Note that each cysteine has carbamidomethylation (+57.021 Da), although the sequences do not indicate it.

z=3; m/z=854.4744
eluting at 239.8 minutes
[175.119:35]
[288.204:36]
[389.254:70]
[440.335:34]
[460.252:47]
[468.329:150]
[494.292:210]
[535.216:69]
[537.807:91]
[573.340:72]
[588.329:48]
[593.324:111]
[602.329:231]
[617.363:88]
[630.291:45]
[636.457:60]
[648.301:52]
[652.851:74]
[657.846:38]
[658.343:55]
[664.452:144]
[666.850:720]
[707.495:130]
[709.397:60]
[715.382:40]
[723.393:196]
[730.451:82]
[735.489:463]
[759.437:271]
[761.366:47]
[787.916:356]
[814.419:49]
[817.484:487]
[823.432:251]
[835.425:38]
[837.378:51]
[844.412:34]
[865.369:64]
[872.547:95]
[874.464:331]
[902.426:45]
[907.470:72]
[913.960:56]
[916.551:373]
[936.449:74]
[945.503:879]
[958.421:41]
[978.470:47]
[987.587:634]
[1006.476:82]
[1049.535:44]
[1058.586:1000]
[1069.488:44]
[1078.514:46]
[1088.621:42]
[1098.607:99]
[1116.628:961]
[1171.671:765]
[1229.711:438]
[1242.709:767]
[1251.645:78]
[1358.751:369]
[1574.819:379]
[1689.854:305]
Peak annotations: 1116.63 y20-H2O(2+), 987.59 b9, 817.48 b7, 1574.82 b14, 916.55 y8, 787.92 b14(2+), 823.43 b15(2+), 494.29 b9(2+), 814.42 b15-H2O(2+), 175.12 y1
Likeliest peptide: (-17.03)-QLSRHLVGLWTADNATATNLLKR, weak, 60%
Probably co-isolated: DGAGYALLADSVLAVDR (2+), giving 460.25 y4, 535.22 b6, 573.34 y5, 648.30 b7, 759.44 y7, 874.46 y8, 945.50 y9, 1058.59 y10, 1171.67 y11, 1242.71 y12

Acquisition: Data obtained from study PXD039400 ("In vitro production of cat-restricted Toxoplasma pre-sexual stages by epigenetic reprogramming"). The study's record names Homo sapiens and Toxoplasma gondii RH. Sample conditions: strain: RH AP2XII-1 mAID / AP2XI-2 mAID; material: infected human foreskin fibroblast cells; genotype: AP2XII-1 and AP2XI-2 conditional double knockdown (auxin-inducible degron); treatment: indole-3-acetic acid (AP2 depletion); time: 48 h; medium: DMEM with 10% fetal bovine serum. Enzyme used for proteolysis: trypsin. Data acquired on Q Exactive HF.